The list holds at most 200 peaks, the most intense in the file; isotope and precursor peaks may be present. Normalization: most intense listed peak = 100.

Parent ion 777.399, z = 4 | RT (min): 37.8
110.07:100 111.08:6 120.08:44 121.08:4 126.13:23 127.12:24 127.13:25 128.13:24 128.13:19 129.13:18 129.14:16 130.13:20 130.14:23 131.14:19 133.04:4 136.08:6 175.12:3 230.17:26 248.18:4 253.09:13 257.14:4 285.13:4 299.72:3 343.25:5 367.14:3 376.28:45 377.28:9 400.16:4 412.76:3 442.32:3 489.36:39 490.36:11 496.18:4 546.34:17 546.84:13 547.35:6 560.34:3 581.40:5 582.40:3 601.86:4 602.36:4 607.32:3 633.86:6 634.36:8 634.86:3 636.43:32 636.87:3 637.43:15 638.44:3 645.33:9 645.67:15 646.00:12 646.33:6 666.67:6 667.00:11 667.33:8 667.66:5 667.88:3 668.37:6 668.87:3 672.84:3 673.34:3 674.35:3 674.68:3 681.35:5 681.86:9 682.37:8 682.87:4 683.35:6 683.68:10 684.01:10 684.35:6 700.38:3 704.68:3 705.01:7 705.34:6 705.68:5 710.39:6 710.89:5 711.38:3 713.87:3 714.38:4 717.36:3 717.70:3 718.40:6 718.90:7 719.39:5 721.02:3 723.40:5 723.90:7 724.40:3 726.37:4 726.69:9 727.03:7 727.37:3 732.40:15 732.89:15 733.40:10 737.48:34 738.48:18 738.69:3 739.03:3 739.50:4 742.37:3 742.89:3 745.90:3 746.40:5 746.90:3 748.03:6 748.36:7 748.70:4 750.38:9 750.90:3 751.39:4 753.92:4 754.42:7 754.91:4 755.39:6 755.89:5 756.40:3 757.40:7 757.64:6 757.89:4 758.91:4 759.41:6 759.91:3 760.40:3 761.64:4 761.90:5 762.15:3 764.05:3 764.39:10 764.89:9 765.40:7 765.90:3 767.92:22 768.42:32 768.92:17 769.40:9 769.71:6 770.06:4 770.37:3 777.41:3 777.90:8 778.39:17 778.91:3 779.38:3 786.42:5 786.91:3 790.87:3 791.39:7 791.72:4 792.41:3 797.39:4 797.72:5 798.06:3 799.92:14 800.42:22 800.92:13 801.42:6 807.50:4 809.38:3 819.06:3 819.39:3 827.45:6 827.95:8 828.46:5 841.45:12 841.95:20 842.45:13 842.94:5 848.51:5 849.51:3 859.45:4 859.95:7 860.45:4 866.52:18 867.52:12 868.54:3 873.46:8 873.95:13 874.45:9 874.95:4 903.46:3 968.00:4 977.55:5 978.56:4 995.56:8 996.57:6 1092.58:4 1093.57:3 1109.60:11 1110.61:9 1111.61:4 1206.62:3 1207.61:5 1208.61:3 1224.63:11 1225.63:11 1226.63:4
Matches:
1. [+229.1629]-LVRPEVD[-18.0106]VM[+15.9949]C[+57.0215]TAFHDNEETFLK[+229.1629]: 70%
2. [+229.1629]-LVRPEVDVM[+15.9949]C[+57.0215]T[-18.0106]AFHDNEETFLK[+229.1629]: 5%
3. [+229.1629]-LVRPE[-18.0106]VDVM[+15.9949]C[+57.0215]TAFHDNEETFLK[+229.1629]: 5%
Same sequence; the site is what is uncertain.
Organism: Homo sapiens; Precursor neutral mass: 3105.567 Da
Matched peaks for the leading candidate: 110.07 [Imm-H], 111.08 [Imm-H isotope], 120.08 [Imm-F], 121.08 [Imm-F isotope], 126.13 [tag reporter], 127.12 [tag reporter], 127.13 [tag reporter], 128.13 [tag reporter], 128.13 [tag reporter], 129.13 [tag reporter], 129.14 [tag reporter], 130.13 [tag reporter], 130.14 [tag reporter], 131.14 [tag reporter], 133.04 [Imm-C(cam)], 230.17 [whole tag], 253.09 [internal HD], 257.14 [internal FH-CO], 285.13 [internal FH], 299.72 [b3++], 343.25 [b1], 367.14 [internal HDN], 376.28 [y1], 377.28 [y1 isotope], 400.16 [internal FHD], 412.76 [b5++], 442.32 [b2], 489.36 [y2], 490.36 [y2 isotope], 496.18 [internal HDNE], 560.34 [b8++], 581.40 [b3-NH3], 582.40 [b3-NH3 isotope], 633.86 [b9++], 634.36 [b9++ isotope], 634.86 [b9++ 2nd isotope], 636.43 [y3], 637.43 [y3 isotope], 638.44 [y3 2nd isotope], 666.67 [b15+++], 667.00 [b15+++ isotope], 667.33 [b15+++ 2nd isotope], 667.66 [b15+++ 3rd isotope], 672.84 [y9-NH3++], 673.34 [y9-NH3++ isotope], 681.35 [y9++], 704.68 [b16+++], 705.01 [b16+++ isotope], 705.34 [b16+++ 2nd isotope], 705.68 [b16+++ 3rd isotope], 713.87 [b10++], 714.38 [b10++ isotope], 737.48 [y4], 738.48 [y4 isotope], 755.39 [b11-H2O++], 755.89 [b11-H2O++ isotope], 764.39 [b11++], 764.89 [b11++ isotope], 765.40 [b11++ 2nd isotope], 765.90 [b11++ 3rd isotope], 791.39 [b12-NH3++], 799.92 [b12++], 800.42 [b12++ isotope], 800.92 [b12++ 2nd isotope], 801.42 [b12++ 3rd isotope], 807.50 [b5-NH3], 848.51 [y5-H2O], 849.51 [y5-H2O isotope], 866.52 [y5], 867.52 [y5 isotope], 873.46 [b13++], 977.55 [y6-H2O], 978.56 [y6-H2O isotope], 995.56 [y6], 996.57 [y6 isotope], 1092.58 [y7-NH3], 1109.60 [y7], 1110.61 [y7 isotope], 1111.61 [y7 2nd isotope], 1206.62 [y8-H2O], 1207.61 [y8-NH3], 1208.61 [y8-NH3 isotope], 1224.63 [y8], 1225.63 [y8 isotope], 1226.63 [y8 2nd isotope]

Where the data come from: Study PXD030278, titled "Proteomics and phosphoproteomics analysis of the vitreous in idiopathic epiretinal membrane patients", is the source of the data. The sample material stems from Homo sapiens. Conditions of this sample: material: vitreous humor. The sample was digested using trypsin. Acquired on Orbitrap Exploris 480 with HCD.